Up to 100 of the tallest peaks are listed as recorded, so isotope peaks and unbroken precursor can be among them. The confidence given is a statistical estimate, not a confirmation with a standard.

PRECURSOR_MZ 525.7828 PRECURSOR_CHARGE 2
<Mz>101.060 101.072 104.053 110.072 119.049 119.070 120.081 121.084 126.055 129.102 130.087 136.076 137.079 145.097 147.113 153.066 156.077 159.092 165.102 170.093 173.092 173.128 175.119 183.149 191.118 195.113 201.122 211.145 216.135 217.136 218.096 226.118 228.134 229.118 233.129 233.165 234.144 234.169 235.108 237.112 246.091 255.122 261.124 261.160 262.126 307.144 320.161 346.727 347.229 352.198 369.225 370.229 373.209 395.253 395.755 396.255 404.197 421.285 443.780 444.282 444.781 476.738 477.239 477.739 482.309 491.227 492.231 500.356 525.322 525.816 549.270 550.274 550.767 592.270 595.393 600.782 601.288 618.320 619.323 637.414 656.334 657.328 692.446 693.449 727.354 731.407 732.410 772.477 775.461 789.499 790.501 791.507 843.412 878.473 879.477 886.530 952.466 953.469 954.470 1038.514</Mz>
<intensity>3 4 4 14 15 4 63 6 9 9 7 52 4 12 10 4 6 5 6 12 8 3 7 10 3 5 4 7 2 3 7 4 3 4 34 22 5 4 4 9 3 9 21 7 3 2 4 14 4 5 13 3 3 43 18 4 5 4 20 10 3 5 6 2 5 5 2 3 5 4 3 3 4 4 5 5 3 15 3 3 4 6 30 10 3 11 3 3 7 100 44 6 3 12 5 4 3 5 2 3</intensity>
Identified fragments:
| m/z | ion |
|---|---|
| 175.119 | y1 |
| 618.320 | y5 |
| 731.407 | y6 |
| 878.473 | y7 |
| 173.092 | b2 |
| 320.161 | b3 |
| 145.097 | a2 |
| 120.081 | F immonium |
| 121.084 | F immonium isotope |
| 619.323 | y5 isotope |
| 732.410 | y6 isotope |
| 879.477 | y7 isotope |
Likeliest peptide: TAFLNELSR
Conf.: 99%
Modified residues: none
Elemental formula: C46H75N13O15
Matched intensity: 16%
Bond coverage: 4 of 8
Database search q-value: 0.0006
Taxon: Gallus gallus
Residues whose order the peaks leave open: T1-A2, N5-S8
Likely also present: NMLDFPQHVSPC[Carbamidomethyl]K, 3+, precursor 524.91. Ions: y1 147.113, b2 246.091, y2 307.144, y3 404.197, y4 491.227, y6 727.354, y8 952.466

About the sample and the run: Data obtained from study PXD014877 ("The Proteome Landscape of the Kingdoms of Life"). Experimental condition: organism: Gallus gallus; fraction: high-pH fraction 7. The proteins underwent trypsin digestion. Measured on Q Exactive (HCD).